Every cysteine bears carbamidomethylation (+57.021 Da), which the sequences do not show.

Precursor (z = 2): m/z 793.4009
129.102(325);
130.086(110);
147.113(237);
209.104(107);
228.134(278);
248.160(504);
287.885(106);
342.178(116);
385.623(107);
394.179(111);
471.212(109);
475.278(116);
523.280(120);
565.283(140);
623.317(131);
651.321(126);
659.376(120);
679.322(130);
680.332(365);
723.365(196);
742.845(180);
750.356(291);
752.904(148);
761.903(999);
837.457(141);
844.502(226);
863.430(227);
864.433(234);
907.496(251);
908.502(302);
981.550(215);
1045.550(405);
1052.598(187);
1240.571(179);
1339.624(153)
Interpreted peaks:
m/z 147.113: y1 +K
m/z 248.160: y2 +T
m/z 475.278: y4 +QV
m/z 723.365: y6 +TM(ox)
m/z 907.496: y8 +AI
m/z 228.134: b2 +LN
m/z 342.178: b3 +N
m/z 471.212: b4 +E
m/z 679.322: b6 +AH
m/z 750.356: b7 +A
m/z 863.430: b8 +I
m/z 129.102: y1-H2O
m/z 130.086: y1-NH3
m/z 659.376: y6-CH4SO
m/z 651.321: a6
m/z 864.433: b8 iso1
Plausible peptides:
1) LNNEAHAITM(ox)QVTK, probability 0.99
Monoisotopic mass: 1584.7930 Da
Precursor mass error: -3.6 ppm
Intensity explained: 44%
Bond coverage: 9 of 13
Measured neutral mass: 1584.787 Da
Cleavage: one end was not made by the enzyme

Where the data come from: organism=Homo sapiens. RNA pull-down with biotinylated antisense probes and streptavidin beads from A549 lysate; SDS-PAGE, Coomassie stain, in-gel reduction, alkylation and trypsin digestion, C18 ZipTip desalting; nanoLC-MS/MS on Orbitrap (Q Exactive); Proteome Discoverer 1.4. Recorded for this sample: strain: A549; material: cell lysate pull-down eluate. Digestion of the proteins employed trypsin. Instrument used: Q Exactive. Fragmentation used: HCD.